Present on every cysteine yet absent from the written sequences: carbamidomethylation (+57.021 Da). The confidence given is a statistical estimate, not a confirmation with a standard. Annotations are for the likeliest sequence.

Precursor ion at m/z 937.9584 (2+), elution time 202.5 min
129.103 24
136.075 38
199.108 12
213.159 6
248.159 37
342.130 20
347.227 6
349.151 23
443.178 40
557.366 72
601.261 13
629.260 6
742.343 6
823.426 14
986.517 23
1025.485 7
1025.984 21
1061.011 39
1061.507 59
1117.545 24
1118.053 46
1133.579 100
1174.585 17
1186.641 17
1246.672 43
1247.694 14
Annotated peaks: y1-H2O 129.103; b2 199.108; int(LV) 213.159; y2 248.159; int(PED) 342.130; y3 347.227; b4 443.178; y5 557.366; a5 601.261; b5 629.260; b6 742.343; y9 986.517; y10 1133.579; y11 1246.672
Rank 1: TPEDWLFDDQAPLVTK
Estimated probability: 99%
Competing matches: none
PTMs: none
Chemical formula: C86H127N19O28
Calculated mass: 1873.9098 Da
Precursor error: -4.0 ppm
Explained intensity: 56%
Bond coverage: 8 of 15
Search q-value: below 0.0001
From protein: Chaperone modulatory protein CbpM (cbpM, Q88DH8)
Precursor neutral mass: 1873.902 Da
Stretches of unproven order: T1-P2, E3-D4, D8-A11, P12-L13, T15-K16

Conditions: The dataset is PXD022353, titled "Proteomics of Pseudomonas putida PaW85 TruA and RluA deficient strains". The sample under study is from Pseudomonas putida KT2440. The sample: strain: PaW85 (KT2440 isogenic); material: whole cells; genotype: truA deletion; medium: M9 glucose + casamino acids; time: mid-log phase. Cleavage enzyme: trypsin. Recorded on LTQ Orbitrap XL.